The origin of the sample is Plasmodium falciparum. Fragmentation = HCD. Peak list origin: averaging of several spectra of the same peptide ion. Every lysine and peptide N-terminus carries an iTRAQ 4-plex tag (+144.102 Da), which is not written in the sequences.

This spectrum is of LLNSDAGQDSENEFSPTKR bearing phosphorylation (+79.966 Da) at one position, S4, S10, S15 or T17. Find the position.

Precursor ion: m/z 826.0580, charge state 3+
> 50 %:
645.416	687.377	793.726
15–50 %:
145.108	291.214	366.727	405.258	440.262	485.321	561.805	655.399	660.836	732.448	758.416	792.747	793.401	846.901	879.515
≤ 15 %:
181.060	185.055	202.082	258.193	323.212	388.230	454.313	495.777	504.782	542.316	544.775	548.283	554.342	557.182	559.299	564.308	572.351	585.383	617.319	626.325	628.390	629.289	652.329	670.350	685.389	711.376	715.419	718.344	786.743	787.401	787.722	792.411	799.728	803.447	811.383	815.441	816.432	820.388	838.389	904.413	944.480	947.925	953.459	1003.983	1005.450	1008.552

The assignment to S10 agrees with y8²⁺ at 561.805, y5 at 732.448 and y6 at 879.515, while the assignment to S15 does not. S10, not S4, is consistent with b5 at 687.377, b6 at 758.416 and b7 at 815.441. The signal assigned to y4 at 645.416, y5 at 732.448 and y6 at 879.515 is compatible with S10 and not with T17. It is on S10, making the peptide LLNSDAGQDS[Phospho]ENEFSPTKR.

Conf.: 99%
Peak assignments:
- y4, 645.416
- y4²⁺, 323.212
- y5, 732.448
- y5²⁺, 366.727
- y6, 879.515
- y6²⁺, 440.262
- y7, 1008.552
- y7²⁺, 504.782
- y8²⁺, 561.805
- y9²⁺, 626.325
- b1, 258.193
- b3, 485.321
- b4, 572.351
- b5, 687.377
- b6, 758.416
- b7, 815.441
- y4-NH3, 628.390
- y5-NH3, 715.419
- y7-H2O²⁺, 495.777
- y9-H2O²⁺, 617.319
- y10-H3PO4²⁺, 660.836
- y11-H3PO4²⁺, 718.344
- b4-H2O, 554.342
- b5-NH3, 670.350
- p-H3PO4³⁺, 793.401
- p-NH3³⁺, 820.388
- internal NS, 202.082
- intact tag, 145.108
- b7 M+1, 816.432